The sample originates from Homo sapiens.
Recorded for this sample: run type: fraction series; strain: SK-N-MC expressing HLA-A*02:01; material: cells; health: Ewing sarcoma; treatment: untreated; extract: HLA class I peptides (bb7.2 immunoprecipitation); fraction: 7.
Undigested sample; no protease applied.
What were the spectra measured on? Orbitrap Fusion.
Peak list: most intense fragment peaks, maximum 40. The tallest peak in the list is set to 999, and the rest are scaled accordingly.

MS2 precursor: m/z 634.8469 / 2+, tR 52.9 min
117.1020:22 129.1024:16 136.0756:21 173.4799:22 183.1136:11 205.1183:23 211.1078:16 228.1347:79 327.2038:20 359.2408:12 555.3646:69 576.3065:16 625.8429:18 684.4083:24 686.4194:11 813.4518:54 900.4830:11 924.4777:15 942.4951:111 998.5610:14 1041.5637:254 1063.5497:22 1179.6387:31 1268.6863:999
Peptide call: VQVEEEPVRLA (very high, 99%)
Calculated monoisotopic mass: 1267.6772 Da
Error: +1.6 ppm
Backbone bonds with an ion: 7 of 10
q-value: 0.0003
Protein match: Phosphatase and actin regulator 4 (PHACTR4, Q8IZ21)
Protein positions: 120-130
Taxon: Homo sapiens
Observed mass: 1267.679 Da
Fragment annotation: 211.1078 -> b2-NH3, 228.1347 -> b2, 327.2038 -> b3, 359.2408 -> y3, 555.3646 -> y5, 576.3065 -> y10-H2O++, 625.8429 -> precursor-H2O++, 684.4083 -> y6, 813.4518 -> y7, 924.4777 -> y8-H2O, 942.4951 -> y8, 1041.5637 -> y9, 1179.6387 -> b10, 1268.6863 -> precursor